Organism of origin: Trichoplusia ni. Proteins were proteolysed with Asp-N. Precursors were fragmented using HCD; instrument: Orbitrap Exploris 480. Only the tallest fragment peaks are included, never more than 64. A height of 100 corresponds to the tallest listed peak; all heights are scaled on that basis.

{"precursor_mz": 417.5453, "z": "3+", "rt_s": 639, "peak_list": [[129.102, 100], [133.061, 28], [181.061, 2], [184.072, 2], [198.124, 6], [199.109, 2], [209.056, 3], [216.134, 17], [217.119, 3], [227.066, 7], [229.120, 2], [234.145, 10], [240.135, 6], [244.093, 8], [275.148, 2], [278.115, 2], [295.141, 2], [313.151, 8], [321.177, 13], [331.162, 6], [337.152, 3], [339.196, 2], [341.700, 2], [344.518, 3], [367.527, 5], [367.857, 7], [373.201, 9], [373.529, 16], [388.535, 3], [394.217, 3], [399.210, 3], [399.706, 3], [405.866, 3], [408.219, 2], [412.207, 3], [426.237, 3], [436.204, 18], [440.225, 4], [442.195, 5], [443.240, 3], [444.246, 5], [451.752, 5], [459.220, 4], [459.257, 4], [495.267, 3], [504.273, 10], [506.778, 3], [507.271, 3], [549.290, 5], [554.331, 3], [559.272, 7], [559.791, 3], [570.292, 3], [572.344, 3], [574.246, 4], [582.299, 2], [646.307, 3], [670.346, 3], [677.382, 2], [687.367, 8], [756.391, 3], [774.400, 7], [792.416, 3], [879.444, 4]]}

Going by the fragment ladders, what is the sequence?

Charge 3+ and m/z 417.5453 put the neutral mass of the precursor at 1249.614 Da.

Reading from the C-terminal end, the y series starts at water plus a proton (19.018):
y2 234.145: +215.127 = possibly K + S
y3 321.177: +87.032 = S
y4 436.204: +115.027 = D
y5 549.290: +113.086 = L/I
y6 677.382: +128.092 = K
y7 792.416: +115.034 = D
y8 879.444: +87.028 = S
The gap from the last y ion to the whole peptide (MH+) is 371.18, which corresponds to residues left unassigned

b series, reading in from the N-terminus, initial value a proton (1.007):
b2 244.093: +243.086 = possibly D + Q, or E + N, or G + W
b4 459.220: +215.127 = possibly K + S
b5 574.246: +115.026 = D

Joining the ladders at b 244.093 and y 879.444: 128.09 = K

Combined: [gap 243.086]KSDKLDS[gap 215.127]. These steps give only the mass of each gap. Leu and Ile weigh the same, so both are written L.

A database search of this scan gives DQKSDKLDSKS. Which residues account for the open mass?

243.086 = DQ (calculated 243.086)
215.127 = KS (calculated 215.127)
Its calculated mass is 1249.615 Da, and the precursor gives 1249.614.

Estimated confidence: 99%
Peak annotations:
* 234.145 = y2
* 321.177 = y3
* 436.204 = y4
* 549.290 = y5
* 275.148 = y5^2
* 677.382 = y6
* 339.196 = y6^2
* 792.416 = y7
* 879.444 = y8
* 440.225 = y8^2
* 504.273 = y9^2
* 244.093 = b2
* 459.220 = b4
* 574.246 = b5
* 408.219 = b7^2
* 216.134 = y2-H2O
* 217.119 = y2-NH3
* 774.400 = y7-H2O
* 495.267 = y9-H2O^2
* 559.791 = y10-NH3^2
* 227.066 = b2-NH3
* 442.195 = b4-NH3
* 399.210 = b7-H2O^2
* 399.706 = b7-NH3^2
* 313.151 = int. KSD-H2O
* 331.162 = int. KSD
* 444.246 = int. SDKL
* 459.257 = int. KSDK